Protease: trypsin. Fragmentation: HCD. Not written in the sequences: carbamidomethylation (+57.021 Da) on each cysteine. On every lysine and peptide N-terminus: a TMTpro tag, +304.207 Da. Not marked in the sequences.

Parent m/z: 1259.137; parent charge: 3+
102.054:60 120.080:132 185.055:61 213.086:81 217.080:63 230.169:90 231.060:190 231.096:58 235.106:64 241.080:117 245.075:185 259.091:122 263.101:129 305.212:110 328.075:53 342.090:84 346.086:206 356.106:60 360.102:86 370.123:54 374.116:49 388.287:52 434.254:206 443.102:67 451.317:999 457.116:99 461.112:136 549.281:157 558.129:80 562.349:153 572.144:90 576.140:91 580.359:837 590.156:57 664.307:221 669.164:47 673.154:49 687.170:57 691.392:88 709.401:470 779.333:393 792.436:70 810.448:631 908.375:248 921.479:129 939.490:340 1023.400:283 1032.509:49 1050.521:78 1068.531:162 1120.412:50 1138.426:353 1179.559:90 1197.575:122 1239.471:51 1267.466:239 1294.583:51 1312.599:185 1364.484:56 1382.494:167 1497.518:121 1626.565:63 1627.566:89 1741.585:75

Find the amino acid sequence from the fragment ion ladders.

Precursor neutral mass is 3774.389 Da (m/z 1259.137, charge state 3+).

y series read C-terminus first; origin at water plus a proton (19.018):
y1 451.317: +432.299 = K(+304.21)
y2 580.359: +129.042 = E
y3 709.401: +129.042 = E
y4 810.448: +101.047 = T
y5 939.490: +129.042 = E
y6 1068.531: +129.041 = E
y7 1197.575: +129.044 = E
y8 1312.599: +115.024 = D
Difference between MH+ and the last y ion: 2462.80 = residues left unassigned

Reading from the N-terminal end, the b series starts at a proton (1.007):
b1 434.254: +433.247 = E with the terminal +304.21
b2 549.281: +115.027 = D
b3 664.307: +115.026 = D
b4 779.333: +115.026 = D
b5 908.375: +129.042 = E
b6 1023.400: +115.025 = D
b7 1138.426: +115.026 = D
b8 1267.466: +129.040 = E
b9 1382.494: +115.028 = D
b10 1497.518: +115.024 = D
b11 1626.565: +129.047 = E
b12 1741.585: +115.020 = D

The complement of y 1312.599 lies 722.22 from b 1741.585: residues left unassigned

So far the sequence reads EDDDEDDEDDED[722.22]DEEETEEK, with masses in place of the unread parts.

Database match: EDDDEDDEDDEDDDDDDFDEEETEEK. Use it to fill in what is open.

722.22: DDDDDF, 722.203 by calculation
Total: 3774.396 Da calculated, 3774.389 Da from the precursor.

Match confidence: 99%
Fragment ions: 451.32 = y1, 580.36 = y2, 709.40 = y3, 810.45 = y4, 939.49 = y5, 1068.53 = y6, 1197.58 = y7, 1312.60 = y8, 434.25 = b1, 549.28 = b2, 664.31 = b3, 779.33 = b4, 908.38 = b5, 1023.40 = b6, 1138.43 = b7, 1267.47 = b8, 1382.49 = b9, 1497.52 = b10, 1626.57 = b11, 1741.59 = b12, 562.35 = y2-H2O, 691.39 = y3-H2O, 792.44 = y4-H2O, 921.48 = y5-H2O, 1050.52 = y6-H2O, 1179.56 = y7-H2O, 1294.58 = y8-H2O, 1120.41 = b7-H2O, 1364.48 = b9-H2O, 1239.47 = a8, 213.09 = int ET-H2O, 217.08 = int DE-CO, 231.06 = int DD, 231.10 = int ET, 235.11 = int DF-CO, 241.08 = int EE-H2O, 245.08 = int DE, 259.09 = int EE, 263.10 = int DF, 342.09 = int DDE-H2O, 346.09 = int DDD, 356.11 = int DEE-H2O, 360.10 = int DDE, 374.12 = int DEE, 461.11 = int DDDD, 102.05 = E immonium, 120.08 = F immonium, 305.21 = tag ion, 1627.57 = b11 isotope